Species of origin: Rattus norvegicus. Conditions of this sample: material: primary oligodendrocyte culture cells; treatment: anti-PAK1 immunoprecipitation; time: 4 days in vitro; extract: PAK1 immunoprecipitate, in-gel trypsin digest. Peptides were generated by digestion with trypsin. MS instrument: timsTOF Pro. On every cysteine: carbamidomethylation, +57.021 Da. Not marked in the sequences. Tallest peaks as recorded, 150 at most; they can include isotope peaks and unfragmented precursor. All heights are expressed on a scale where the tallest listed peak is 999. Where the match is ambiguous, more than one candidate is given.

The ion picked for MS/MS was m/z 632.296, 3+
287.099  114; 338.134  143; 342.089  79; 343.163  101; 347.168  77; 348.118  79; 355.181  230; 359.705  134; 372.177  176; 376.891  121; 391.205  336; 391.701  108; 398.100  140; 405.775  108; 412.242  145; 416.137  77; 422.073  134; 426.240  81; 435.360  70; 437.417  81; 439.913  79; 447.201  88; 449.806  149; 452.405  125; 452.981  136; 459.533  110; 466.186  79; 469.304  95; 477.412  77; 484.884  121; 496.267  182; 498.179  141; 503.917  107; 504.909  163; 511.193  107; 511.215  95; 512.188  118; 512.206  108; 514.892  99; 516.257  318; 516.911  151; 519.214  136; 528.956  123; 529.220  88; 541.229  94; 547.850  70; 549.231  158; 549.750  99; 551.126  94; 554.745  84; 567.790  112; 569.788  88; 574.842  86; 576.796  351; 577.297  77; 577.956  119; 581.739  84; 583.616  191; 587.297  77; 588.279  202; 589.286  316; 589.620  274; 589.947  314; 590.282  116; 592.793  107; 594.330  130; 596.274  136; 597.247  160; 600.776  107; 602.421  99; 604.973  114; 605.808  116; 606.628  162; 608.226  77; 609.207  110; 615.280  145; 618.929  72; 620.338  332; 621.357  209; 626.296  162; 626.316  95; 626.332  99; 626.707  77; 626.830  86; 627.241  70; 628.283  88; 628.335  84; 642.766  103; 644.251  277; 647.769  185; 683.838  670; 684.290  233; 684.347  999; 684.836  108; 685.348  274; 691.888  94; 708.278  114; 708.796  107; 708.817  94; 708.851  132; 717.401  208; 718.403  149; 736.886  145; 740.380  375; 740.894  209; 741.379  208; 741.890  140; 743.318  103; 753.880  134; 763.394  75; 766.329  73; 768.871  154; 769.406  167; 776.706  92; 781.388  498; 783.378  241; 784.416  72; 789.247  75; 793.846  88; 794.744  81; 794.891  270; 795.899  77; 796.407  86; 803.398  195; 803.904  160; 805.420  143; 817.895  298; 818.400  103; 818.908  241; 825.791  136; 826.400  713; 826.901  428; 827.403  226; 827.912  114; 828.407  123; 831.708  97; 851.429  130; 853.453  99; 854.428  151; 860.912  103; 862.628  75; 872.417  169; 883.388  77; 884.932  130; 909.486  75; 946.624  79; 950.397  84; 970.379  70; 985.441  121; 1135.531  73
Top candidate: (carb)-SNNGLDVQDKPPAPPM(ox)R
Estimated probability: 70%
Measured neutral mass: 1893.866 Da
Explained peaks:
* 516.257 = y4
* 587.297 = y5
* 684.347 = y6
* 781.388 = y7
* 391.205 = y7^2
* 909.486 = y8
* 576.796 = y10^2
* 626.332 = y11^2
* 683.838 = y12^2
* 740.380 = y13^2
* 644.251 = b6
* 743.318 = b7
* 860.912 = b16^2
* 717.401 = y7-64
* 1135.531 = y10-17
* 567.790 = y10-18^2
* 594.330 = y11-64^2
* 511.215 = b5-18
* 512.206 = b5-17
* 627.241 = b6-17
* 626.296 = parent-18^3
* 577.297 = y10^2+i
* 626.830 = y11^2+i
* 685.348 = y6+i
* 718.403 = y7-64+i